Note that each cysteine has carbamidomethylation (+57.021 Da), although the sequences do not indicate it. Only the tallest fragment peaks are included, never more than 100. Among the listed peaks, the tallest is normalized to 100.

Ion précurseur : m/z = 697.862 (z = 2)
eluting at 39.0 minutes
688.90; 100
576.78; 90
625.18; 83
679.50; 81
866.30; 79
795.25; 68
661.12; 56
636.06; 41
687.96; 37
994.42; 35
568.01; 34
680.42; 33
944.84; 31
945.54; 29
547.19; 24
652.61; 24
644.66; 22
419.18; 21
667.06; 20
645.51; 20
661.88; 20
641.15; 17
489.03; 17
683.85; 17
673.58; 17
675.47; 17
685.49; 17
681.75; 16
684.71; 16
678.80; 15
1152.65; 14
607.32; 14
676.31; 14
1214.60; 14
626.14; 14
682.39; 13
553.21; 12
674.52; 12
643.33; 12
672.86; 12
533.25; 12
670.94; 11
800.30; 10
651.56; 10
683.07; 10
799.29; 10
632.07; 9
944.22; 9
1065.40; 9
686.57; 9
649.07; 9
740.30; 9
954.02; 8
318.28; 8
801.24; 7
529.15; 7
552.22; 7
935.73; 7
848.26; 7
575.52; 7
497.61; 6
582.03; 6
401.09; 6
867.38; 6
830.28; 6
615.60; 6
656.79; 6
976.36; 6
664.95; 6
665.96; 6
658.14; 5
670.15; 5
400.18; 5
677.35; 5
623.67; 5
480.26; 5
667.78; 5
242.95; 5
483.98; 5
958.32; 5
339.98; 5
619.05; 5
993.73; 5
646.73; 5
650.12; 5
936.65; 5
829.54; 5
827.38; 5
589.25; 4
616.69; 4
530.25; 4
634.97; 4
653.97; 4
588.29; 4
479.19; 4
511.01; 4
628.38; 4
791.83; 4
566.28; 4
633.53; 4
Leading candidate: LESAQATFQTHR[Label:13C(6)] - 0.99
Monoisotopic mass: 1393.7046 Da
Bonds covered: 9 of 11
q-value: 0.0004
Protein: Arfaptin-2 (Arfip2, Q8K221)
Residues: 258-269
Precursor neutral mass: 1393.709 Da
Order not fixed by the main ion series: T7-F8, T10-H11
Assigned peaks: 242.95 = b2+; 419.18 = y3+; 533.25 = y9++; 547.19 = y4+; 576.78 = y10++; 641.15 = y11++; 688.90 = precursor-H2O++; 795.25 = y6+; 830.28 = b8-H2O+; 866.30 = y7+; 867.38 = y7+ iso1; 958.32 = b9-H2O+; 994.42 = y8+; 1065.40 = y9+; 1214.60 = b11+

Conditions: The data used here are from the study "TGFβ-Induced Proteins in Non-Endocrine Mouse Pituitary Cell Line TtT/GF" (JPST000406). The sample was taken from Mus musculus. Sample details: strain: TtT/GF; material: cultured cells; silac mix: vehicle (light) and SB431542 TGFβ receptor I inhibitor (heavy); fraction: fraction 16. The proteins underwent trypsin digestion. The experiment used LTQ Orbitrap as its mass spectrometer. Fragment masses are of low resolution, good to about 0.5 m/z.